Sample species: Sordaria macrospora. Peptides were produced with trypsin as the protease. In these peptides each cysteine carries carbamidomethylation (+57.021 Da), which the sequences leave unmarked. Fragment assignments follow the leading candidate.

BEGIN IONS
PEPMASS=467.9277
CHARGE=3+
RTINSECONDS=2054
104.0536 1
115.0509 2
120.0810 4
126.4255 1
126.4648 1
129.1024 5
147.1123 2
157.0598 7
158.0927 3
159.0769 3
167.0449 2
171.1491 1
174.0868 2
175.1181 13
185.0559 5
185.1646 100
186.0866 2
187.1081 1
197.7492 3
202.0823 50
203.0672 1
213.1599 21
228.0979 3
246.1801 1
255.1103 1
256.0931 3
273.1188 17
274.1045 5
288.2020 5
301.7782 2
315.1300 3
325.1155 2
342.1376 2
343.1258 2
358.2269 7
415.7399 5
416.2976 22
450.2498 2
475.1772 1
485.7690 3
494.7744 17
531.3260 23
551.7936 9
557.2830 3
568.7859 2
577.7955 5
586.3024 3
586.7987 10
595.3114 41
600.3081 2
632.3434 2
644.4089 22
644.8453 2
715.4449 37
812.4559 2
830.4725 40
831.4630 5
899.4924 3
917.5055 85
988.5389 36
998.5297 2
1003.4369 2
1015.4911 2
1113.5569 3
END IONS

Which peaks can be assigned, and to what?
175.1181 y1, 288.2020 y2, 416.2976 y3, 531.3260 y4, 644.4089 y5, 715.4449 y6, 358.2269 y6^2, 830.4725 y7, 415.7399 y7^2, 917.5055 y8, 988.5389 y9, 494.7744 y9^2, 551.7936 y10^2, 595.3114 y11^2, 644.8453 y12^2, 213.1599 b2, 158.0927 y1-NH3, 812.4559 y7-H2O, 899.4924 y8-H2O, 450.2498 y8-H2O^2, 485.7690 y9-H2O^2, 586.3024 y11-H2O^2, 586.7987 y11-NH3^2, 185.1646 a2, 159.0769 int AS, 174.0868 int SN-CO, 185.0559 int SD-H2O, 186.0866 int NA, 187.1081 int VS, 202.0823 int SN, 203.0672 int SD, 255.1103 int SNA-H2O, 256.0931 int ASD-H2O, 273.1188 int SNA, 274.1045 int ASD

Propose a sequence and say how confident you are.
LVSNASDALDKIR
ID confidence: 99%

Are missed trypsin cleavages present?
1; cleavage was missed after K11.

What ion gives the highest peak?
It is a2 at m/z 185.1646: the first 2 residues (LV), charge 1+, minus CO.

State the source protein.
Histidine kinase/HSP90-like ATPase domain-containing protein (SMACR_04445, A0A8S8ZWW4), residues 35 to 47.

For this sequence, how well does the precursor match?
With a calculated m/z of 467.9281, the error comes to -0.8 ppm.